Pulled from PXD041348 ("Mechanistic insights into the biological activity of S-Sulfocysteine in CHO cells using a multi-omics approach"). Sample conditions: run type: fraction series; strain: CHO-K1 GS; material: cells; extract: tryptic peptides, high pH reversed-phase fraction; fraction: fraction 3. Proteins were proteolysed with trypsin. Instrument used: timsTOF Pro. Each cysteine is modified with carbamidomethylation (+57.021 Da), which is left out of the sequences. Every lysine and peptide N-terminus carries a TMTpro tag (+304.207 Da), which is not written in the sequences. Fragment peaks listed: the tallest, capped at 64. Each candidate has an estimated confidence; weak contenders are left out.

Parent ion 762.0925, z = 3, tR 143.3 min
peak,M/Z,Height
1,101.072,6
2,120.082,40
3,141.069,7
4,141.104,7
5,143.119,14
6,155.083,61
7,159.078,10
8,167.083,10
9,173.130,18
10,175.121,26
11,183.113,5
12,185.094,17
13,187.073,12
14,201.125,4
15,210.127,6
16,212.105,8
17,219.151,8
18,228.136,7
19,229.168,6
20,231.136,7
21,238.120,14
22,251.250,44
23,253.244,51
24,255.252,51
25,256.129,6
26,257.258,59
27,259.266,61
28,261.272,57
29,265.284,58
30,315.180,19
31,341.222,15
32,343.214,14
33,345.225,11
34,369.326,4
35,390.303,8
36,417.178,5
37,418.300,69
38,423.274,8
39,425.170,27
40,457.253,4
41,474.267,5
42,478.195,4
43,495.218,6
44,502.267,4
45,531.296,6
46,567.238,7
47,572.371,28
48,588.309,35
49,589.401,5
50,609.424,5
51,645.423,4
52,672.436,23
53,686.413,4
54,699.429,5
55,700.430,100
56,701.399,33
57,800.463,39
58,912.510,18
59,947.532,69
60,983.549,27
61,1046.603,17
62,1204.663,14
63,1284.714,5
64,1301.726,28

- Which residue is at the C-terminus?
  R = arginine.

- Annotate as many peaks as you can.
  y1 175.121; y3 345.225; y4 474.267; y5 531.296; y6 588.309; y7 701.399; y8 800.463; y9 947.532; y10 1046.603; y12 1204.663; y13 1301.726; b1 418.300; b3 572.371; b4 700.430; b6 912.510; b7 983.549; y13-NH3 1284.714; a1 390.303; a4 672.436; PG internal 155.083; GT internal 159.078; TV-CO internal 173.130; TV-H2O internal 183.113; DA internal 187.073; TV internal 201.125; LGG internal 228.136; PGT-H2O internal 238.120; PGT internal 256.129; PGQPD internal 495.218; PGTVF internal 502.267; imm Q 101.072; imm F 120.082

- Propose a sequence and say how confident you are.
  LPGQPDAPGTVFVLGGEGLR, 99%

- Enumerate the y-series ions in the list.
  y1, y3, y4, y5, y6, y7, y8, y9, y10, y12 and y13.

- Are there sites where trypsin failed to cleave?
  There are none.